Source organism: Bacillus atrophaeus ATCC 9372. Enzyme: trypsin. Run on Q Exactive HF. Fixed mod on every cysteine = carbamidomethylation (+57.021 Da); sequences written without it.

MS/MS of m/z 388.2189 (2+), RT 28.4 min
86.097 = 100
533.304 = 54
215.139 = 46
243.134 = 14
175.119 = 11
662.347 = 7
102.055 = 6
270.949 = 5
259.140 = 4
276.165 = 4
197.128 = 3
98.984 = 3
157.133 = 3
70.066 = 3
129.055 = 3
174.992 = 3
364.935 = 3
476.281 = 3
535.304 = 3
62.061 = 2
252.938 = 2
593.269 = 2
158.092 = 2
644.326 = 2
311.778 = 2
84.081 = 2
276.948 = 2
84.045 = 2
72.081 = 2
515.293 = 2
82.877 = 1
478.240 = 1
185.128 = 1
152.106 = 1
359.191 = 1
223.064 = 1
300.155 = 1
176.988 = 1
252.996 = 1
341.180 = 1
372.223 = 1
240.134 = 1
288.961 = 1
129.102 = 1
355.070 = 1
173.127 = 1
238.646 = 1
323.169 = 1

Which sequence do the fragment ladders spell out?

With a charge of 2+, the precursor at m/z 388.2189 amounts to 774.423 Da as a neutral molecule.

Starting from water plus a proton (19.018), the y series reads from the C-terminus:
y1 175.119: +156.101 = R
y2 276.165: +101.046 = T
y4 476.281: +200.116 = a gap that fits L/I + S, or T + V (order open)
y5 533.304: +57.023 = G
y6 662.347: +129.043 = E
From: last y ion; to: whole peptide (MH+); difference: 113.08 = L/I

Take a proton (1.007) as the start and read the b series from the N-terminus:
b2 243.134: +242.127 = a gap that fits E + L/I, or K + N (order open)
b3 300.155: +57.021 = G

What the steps support is LEG(200.116 Da)TR; they leave the rest open. L = Leu or Ile.

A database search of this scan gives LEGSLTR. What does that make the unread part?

The gap of 200.116 is SL, calculated 200.116.
The peptide's calculated mass is 774.424 Da.

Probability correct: 0.99
Labelled peaks: 84.045 [E-H2O immonium]; 86.097 [L/I immonium]; 102.055 [E immonium]; 158.092 [y1-NH3]; 175.119 [y1]; 215.139 [a2]; 238.646 [y4²⁺]; 243.134 [b2]; 259.140 [y2-NH3]; 276.165 [y2]; 300.155 [b3]; 359.191 [int GSLT]; 372.223 [y3-NH3]; 476.281 [y4]; 515.293 [y5-H2O]; 533.304 [y5]; 662.347 [y6]